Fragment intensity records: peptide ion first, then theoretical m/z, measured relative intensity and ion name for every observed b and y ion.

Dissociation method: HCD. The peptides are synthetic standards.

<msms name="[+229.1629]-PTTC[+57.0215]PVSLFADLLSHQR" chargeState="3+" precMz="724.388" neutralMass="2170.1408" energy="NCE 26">
<peak_list>
<p mz="175.119" intensity="23" ann="y1"/>
<p mz="303.178" intensity="19" ann="y2"/>
<p mz="320.680" intensity="9" ann="y5++"/>
<p mz="377.222" intensity="18" ann="y6++"/>
<p mz="440.236" intensity="22" ann="y3"/>
<p mz="470.254" intensity="7" ann="y8++"/>
<p mz="527.268" intensity="81" ann="y4"/>
<p mz="543.788" intensity="51" ann="y9++"/>
<p mz="600.330" intensity="12" ann="y10++"/>
<p mz="640.353" intensity="54" ann="y5"/>
<p mz="643.846" intensity="16" ann="y11++"/>
<p mz="689.349" intensity="99" ann="b4"/>
<p mz="741.907" intensity="11" ann="y13++"/>
<p mz="753.437" intensity="31" ann="y6"/>
<p mz="868.464" intensity="62" ann="y7"/>
<p mz="885.470" intensity="55" ann="b6"/>
<p mz="939.501" intensity="95" ann="y8"/>
<p mz="972.502" intensity="42" ann="b7"/>
<p mz="999.022" intensity="20" ann="b16++"/>
<p mz="1085.586" intensity="40" ann="b8"/>
<p mz="1086.569" intensity="100" ann="y9"/>
<p mz="1199.653" intensity="14" ann="y10"/>
<p mz="1232.655" intensity="7" ann="b9"/>
<p mz="1286.685" intensity="34" ann="y11"/>
<p mz="1418.719" intensity="11" ann="b11"/>
</peak_list>
</msms>

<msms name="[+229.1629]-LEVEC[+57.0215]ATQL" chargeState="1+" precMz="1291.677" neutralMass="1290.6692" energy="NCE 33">
<peak_list>
<p mz="260.160" intensity="2" ann="y2"/>
<p mz="343.254" intensity="29" ann="b1"/>
<p mz="361.208" intensity="2" ann="y3"/>
<p mz="472.297" intensity="100" ann="b2"/>
<p mz="571.365" intensity="64" ann="b3"/>
<p mz="592.276" intensity="1" ann="y5"/>
<p mz="700.408" intensity="90" ann="b4"/>
<p mz="860.439" intensity="70" ann="b5"/>
<p mz="931.476" intensity="67" ann="b6"/>
<p mz="1032.523" intensity="47" ann="b7"/>
<p mz="1160.582" intensity="32" ann="b8"/>
</peak_list>
</msms>

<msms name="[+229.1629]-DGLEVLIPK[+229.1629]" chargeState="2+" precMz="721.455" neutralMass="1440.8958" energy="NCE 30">
<peak_list>
<p mz="345.197" intensity="9" ann="b1"/>
<p mz="376.276" intensity="5" ann="y1"/>
<p mz="402.219" intensity="3" ann="b2"/>
<p mz="473.328" intensity="100" ann="y2"/>
<p mz="515.303" intensity="10" ann="b3"/>
<p mz="586.413" intensity="15" ann="y3"/>
<p mz="644.345" intensity="16" ann="b4"/>
<p mz="699.497" intensity="14" ann="y4"/>
<p mz="743.414" intensity="17" ann="b5"/>
<p mz="798.565" intensity="7" ann="y5"/>
<p mz="856.498" intensity="29" ann="b6"/>
<p mz="927.608" intensity="5" ann="y6"/>
<p mz="969.582" intensity="48" ann="b7"/>
<p mz="1097.713" intensity="3" ann="y8"/>
</peak_list>
</msms>

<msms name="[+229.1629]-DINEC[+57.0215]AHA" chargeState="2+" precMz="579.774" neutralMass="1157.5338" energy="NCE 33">
<peak_list>
<p mz="227.114" intensity="100" ann="y2"/>
<p mz="298.151" intensity="13" ann="y3"/>
<p mz="345.197" intensity="17" ann="b1"/>
<p mz="458.182" intensity="7" ann="y4"/>
<p mz="458.281" intensity="14" ann="b2"/>
<p mz="535.250" intensity="32" ann="b7++"/>
<p mz="572.324" intensity="24" ann="b3"/>
<p mz="587.224" intensity="2" ann="y5"/>
<p mz="701.367" intensity="35" ann="b4"/>
<p mz="814.351" intensity="2" ann="y7"/>
<p mz="861.397" intensity="58" ann="b5"/>
<p mz="932.435" intensity="74" ann="b6"/>
</peak_list>
</msms>

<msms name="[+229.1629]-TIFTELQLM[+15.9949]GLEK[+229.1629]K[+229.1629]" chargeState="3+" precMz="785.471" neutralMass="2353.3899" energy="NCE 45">
<peak_list>
<p mz="331.218" intensity="80" ann="b1"/>
<p mz="367.270" intensity="8" ann="y2++"/>
<p mz="376.276" intensity="58" ann="y1"/>
<p mz="444.302" intensity="56" ann="b2"/>
<p mz="516.845" intensity="8" ann="y5++"/>
<p mz="590.362" intensity="3" ann="y6++"/>
<p mz="591.370" intensity="50" ann="b3"/>
<p mz="692.418" intensity="39" ann="b4"/>
<p mz="733.534" intensity="16" ann="y2"/>
<p mz="821.461" intensity="100" ann="b5"/>
<p mz="862.576" intensity="14" ann="y3"/>
<p mz="934.545" intensity="36" ann="b6"/>
<p mz="975.660" intensity="4" ann="y4"/>
<p mz="1032.682" intensity="18" ann="y5"/>
<p mz="1062.603" intensity="24" ann="b7"/>
<p mz="1175.687" intensity="7" ann="b8"/>
</peak_list>
</msms>

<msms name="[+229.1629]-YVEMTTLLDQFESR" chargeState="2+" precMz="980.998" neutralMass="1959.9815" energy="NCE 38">
<peak_list>
<p mz="175.119" intensity="31" ann="y1"/>
<p mz="262.151" intensity="62" ann="y2"/>
<p mz="393.234" intensity="100" ann="b1"/>
<p mz="492.302" intensity="38" ann="b2"/>
<p mz="538.262" intensity="8" ann="y4"/>
<p mz="621.345" intensity="52" ann="b3"/>
<p mz="666.321" intensity="90" ann="y5"/>
<p mz="752.385" intensity="20" ann="b4"/>
<p mz="781.348" intensity="9" ann="y6"/>
<p mz="853.433" intensity="14" ann="b5"/>
<p mz="894.432" intensity="7" ann="y7"/>
<p mz="954.480" intensity="20" ann="b6"/>
<p mz="1007.516" intensity="5" ann="y8"/>
<p mz="1067.564" intensity="11" ann="b7"/>
<p mz="1108.563" intensity="7" ann="y9"/>
<p mz="1180.649" intensity="5" ann="b8"/>
<p mz="1209.611" intensity="9" ann="y10"/>
<p mz="1295.675" intensity="12" ann="b9"/>
<p mz="1340.651" intensity="10" ann="y11"/>
<p mz="1423.734" intensity="2" ann="b10"/>
<p mz="1469.694" intensity="9" ann="y12"/>
<p mz="1568.762" intensity="8" ann="y13"/>
<p mz="1786.877" intensity="1" ann="b13"/>
</peak_list>
</msms>

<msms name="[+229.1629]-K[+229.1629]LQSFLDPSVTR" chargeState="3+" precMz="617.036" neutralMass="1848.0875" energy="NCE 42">
<peak_list>
<p mz="175.119" intensity="22" ann="y1"/>
<p mz="276.167" intensity="3" ann="y2"/>
<p mz="294.218" intensity="10" ann="b1++"/>
<p mz="350.760" intensity="7" ann="b2++"/>
<p mz="375.235" intensity="2" ann="y3"/>
<p mz="414.789" intensity="17" ann="b3++"/>
<p mz="458.305" intensity="16" ann="b4++"/>
<p mz="462.267" intensity="3" ann="y4"/>
<p mz="531.839" intensity="11" ann="b5++"/>
<p mz="559.320" intensity="100" ann="y5"/>
<p mz="587.428" intensity="4" ann="b1"/>
<p mz="588.381" intensity="4" ann="b6++"/>
<p mz="645.895" intensity="24" ann="b7++"/>
<p mz="700.512" intensity="1" ann="b2"/>
<p mz="828.571" intensity="1" ann="b3"/>
<p mz="1021.531" intensity="1" ann="y9"/>
<p mz="1062.671" intensity="1" ann="b5"/>
</peak_list>
</msms>

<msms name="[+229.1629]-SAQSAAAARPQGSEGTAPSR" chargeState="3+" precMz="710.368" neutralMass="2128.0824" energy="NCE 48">
<peak_list>
<p mz="175.119" intensity="100" ann="y1"/>
<p mz="262.151" intensity="7" ann="y2"/>
<p mz="317.202" intensity="56" ann="b1"/>
<p mz="359.204" intensity="41" ann="y3"/>
<p mz="388.239" intensity="53" ann="b2"/>
<p mz="430.241" intensity="25" ann="y4"/>
<p mz="516.298" intensity="53" ann="b3"/>
<p mz="522.293" intensity="10" ann="b9++"/>
<p mz="531.289" intensity="8" ann="y5"/>
<p mz="543.762" intensity="5" ann="y11++"/>
<p mz="588.310" intensity="51" ann="y6"/>
<p mz="603.330" intensity="78" ann="b4"/>
<p mz="674.367" intensity="69" ann="b5"/>
<p mz="706.876" intensity="6" ann="b13++"/>
<p mz="745.404" intensity="70" ann="b6"/>
<p mz="771.397" intensity="9" ann="b14++"/>
<p mz="799.908" intensity="9" ann="b15++"/>
<p mz="804.385" intensity="10" ann="y8"/>
<p mz="816.441" intensity="36" ann="b7"/>
<p mz="850.432" intensity="14" ann="b16++"/>
<p mz="861.406" intensity="24" ann="y9"/>
<p mz="887.478" intensity="13" ann="b8"/>
<p mz="989.465" intensity="8" ann="y10"/>
<p mz="1086.517" intensity="61" ann="y11"/>
</peak_list>
</msms>

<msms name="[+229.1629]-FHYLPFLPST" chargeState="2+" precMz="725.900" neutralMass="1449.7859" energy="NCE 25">
<peak_list>
<p mz="207.098" intensity="4" ann="y2"/>
<p mz="304.150" intensity="100" ann="y3"/>
<p mz="417.234" intensity="9" ann="y4"/>
<p mz="444.252" intensity="7" ann="b5++"/>
<p mz="514.298" intensity="4" ann="b2"/>
<p mz="517.787" intensity="40" ann="b6++"/>
<p mz="574.329" intensity="24" ann="b7++"/>
<p mz="622.855" intensity="3" ann="b8++"/>
<p mz="661.356" intensity="10" ann="y6"/>
<p mz="666.371" intensity="3" ann="b9++"/>
<p mz="677.361" intensity="8" ann="b3"/>
<p mz="790.445" intensity="46" ann="b4"/>
<p mz="887.498" intensity="1" ann="b5"/>
<p mz="1034.566" intensity="12" ann="b6"/>
<p mz="1147.650" intensity="48" ann="b7"/>
</peak_list>
</msms>

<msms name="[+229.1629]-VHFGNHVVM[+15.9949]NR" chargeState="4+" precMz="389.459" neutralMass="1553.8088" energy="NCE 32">
<peak_list>
<p mz="175.119" intensity="26" ann="y1"/>
<p mz="233.652" intensity="32" ann="b2++"/>
<p mz="268.136" intensity="6" ann="y4++"/>
<p mz="289.162" intensity="19" ann="y2"/>
<p mz="307.187" intensity="9" ann="b3++"/>
<p mz="307.835" intensity="25" ann="b6+++"/>
<p mz="329.239" intensity="100" ann="b1"/>
<p mz="335.697" intensity="25" ann="b4++"/>
<p mz="340.857" intensity="4" ann="b7+++"/>
<p mz="386.200" intensity="11" ann="y6++"/>
<p mz="392.719" intensity="70" ann="b5++"/>
<p mz="436.197" intensity="47" ann="y3"/>
<p mz="443.222" intensity="2" ann="y7++"/>
<p mz="461.248" intensity="96" ann="b6++"/>
<p mz="466.298" intensity="89" ann="b2"/>
<p mz="471.732" intensity="9" ann="y8++"/>
<p mz="510.782" intensity="8" ann="b7++"/>
<p mz="535.266" intensity="68" ann="y4"/>
<p mz="545.267" intensity="9" ann="y9++"/>
<p mz="613.366" intensity="9" ann="b3"/>
<p mz="634.334" intensity="13" ann="y5"/>
<p mz="670.387" intensity="13" ann="b4"/>
<p mz="784.430" intensity="55" ann="b5"/>
</peak_list>
</msms>